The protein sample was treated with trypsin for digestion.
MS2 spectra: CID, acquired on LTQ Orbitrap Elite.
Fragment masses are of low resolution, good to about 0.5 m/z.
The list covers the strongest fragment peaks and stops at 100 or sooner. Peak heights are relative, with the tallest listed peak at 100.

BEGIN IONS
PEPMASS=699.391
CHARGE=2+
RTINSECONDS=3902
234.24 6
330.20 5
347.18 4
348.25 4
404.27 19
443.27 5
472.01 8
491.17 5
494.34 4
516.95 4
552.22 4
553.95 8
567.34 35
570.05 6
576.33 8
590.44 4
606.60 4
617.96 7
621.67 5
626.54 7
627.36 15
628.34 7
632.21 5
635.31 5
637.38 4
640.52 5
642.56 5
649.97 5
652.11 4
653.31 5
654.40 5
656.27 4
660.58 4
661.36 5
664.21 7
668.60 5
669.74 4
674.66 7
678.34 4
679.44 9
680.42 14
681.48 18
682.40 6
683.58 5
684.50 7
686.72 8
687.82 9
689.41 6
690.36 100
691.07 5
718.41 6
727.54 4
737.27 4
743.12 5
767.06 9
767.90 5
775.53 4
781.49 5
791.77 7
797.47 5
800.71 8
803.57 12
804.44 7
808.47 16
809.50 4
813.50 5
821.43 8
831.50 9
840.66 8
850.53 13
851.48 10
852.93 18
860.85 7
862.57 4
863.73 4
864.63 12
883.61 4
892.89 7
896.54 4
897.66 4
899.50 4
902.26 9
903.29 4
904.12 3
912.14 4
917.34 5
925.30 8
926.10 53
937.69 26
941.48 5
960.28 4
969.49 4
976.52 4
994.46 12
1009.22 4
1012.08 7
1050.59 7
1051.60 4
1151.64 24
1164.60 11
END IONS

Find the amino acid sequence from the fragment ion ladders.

The precursor ion (m/z 699.391, charge 2+) has a neutral mass of 1396.767 Da.

y ladder, starting at 19.018 for water plus a proton, read from the C-terminus:
y2 234.24: +215.22 = a gap (could be K/Q + S, or N + T, in either order)
y3 347.18: +112.94 = L/I
y4 404.27: +57.09 = G
y5 567.34: +163.07 = Y
y6 680.42: +113.08 = L/I
y7 808.47: +128.05 = K/Q
y8 937.69: +129.22 = E
y9 1050.59: +112.90 = L/I
y10 1151.64: +101.05 = T
Remaining mass between the last y ion and MH+: 246.13 = a gap (could be D + M, or F + V, or M(+15.99) + V, in either order)

b ions read from the N-terminal end; the starting point is a proton (1.007):
b? 348.25: +347.24 = a gap, not read here
b? 590.44: +242.19 = a gap (could be E + L/I, or K/Q + N, in either order)
b? 718.41: +127.97 = K/Q
b? 831.50: +113.09 = L/I
b? 994.46: +162.96 = Y
b? 1051.60: +57.14 = G
b? 1164.60: +113.00 = L/I
The last b ion falls 215.16 short of MH+ minus water, which corresponds to a gap (could be K/Q + S, or N + T, in either order)

Reading, N- to C-terminus: {246.13}TLE(K/Q)LYGL{215.22} (unresolved stretches are given as masses). I and L are not distinguished.

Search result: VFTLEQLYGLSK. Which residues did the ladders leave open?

The gap of 246.13 is VF, calculated 246.137.
The gap of 215.22 is SK, calculated 215.127.
Its calculated mass is 1396.760 Da, and the precursor gives 1396.767.

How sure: 99%
Explained peaks: y2 234.24 | y3 347.18 | b3 348.25 | y4 404.27 | b4-H2O 443.27 | y5 567.34 | b5 590.44 | y6 680.42 | parent-H2O^2 690.36 | b6 718.41 | y7 808.47 | y7 M+1 809.50 | b7-H2O 813.50 | b7 831.50 | y8 937.69 | b8-H2O 976.52 | b8 994.46 | y9 1050.59 | b9 1051.60 | y10 1151.64 | b10 1164.60